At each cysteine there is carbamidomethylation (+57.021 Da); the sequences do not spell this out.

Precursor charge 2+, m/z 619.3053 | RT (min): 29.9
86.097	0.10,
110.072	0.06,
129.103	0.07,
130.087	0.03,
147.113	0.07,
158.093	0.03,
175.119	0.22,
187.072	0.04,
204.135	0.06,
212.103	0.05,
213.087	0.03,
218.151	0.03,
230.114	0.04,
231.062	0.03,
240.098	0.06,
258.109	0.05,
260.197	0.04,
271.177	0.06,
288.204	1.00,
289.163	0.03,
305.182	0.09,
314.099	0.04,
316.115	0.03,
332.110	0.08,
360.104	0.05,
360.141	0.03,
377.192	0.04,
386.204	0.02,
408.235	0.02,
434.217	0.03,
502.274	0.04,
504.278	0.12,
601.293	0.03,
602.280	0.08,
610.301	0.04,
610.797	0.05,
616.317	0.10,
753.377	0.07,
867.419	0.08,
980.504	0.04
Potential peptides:
* QEINHNNVNR | 99%
Intensity explained: 34%
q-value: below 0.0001
Measured neutral mass: 1236.596 Da
Explained peaks:
* 86.10 = imm(L/I)
* 110.07 = imm(H)
* 158.09 = y1-NH3+
* 175.12 = y1+
* 230.11 = a2+
* 240.10 = b2-H2O+
* 258.11 = b2+
* 289.16 = y2+
* 377.19 = y6++
* 434.22 = y7++
* 502.27 = y4+
* 610.30 = precursor-H2O++
* 610.80 = precursor-NH3++
* 616.32 = y5+
* 753.38 = y6+
* 867.42 = y7+
* 980.50 = y8+

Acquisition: Sample: Staphylococcus aureus. The sample: strain: SA191REV (sequence type 239); material: cells; medium: LB. The protein sample was treated with trypsin for digestion. Spectra were acquired on Q Exactive HF.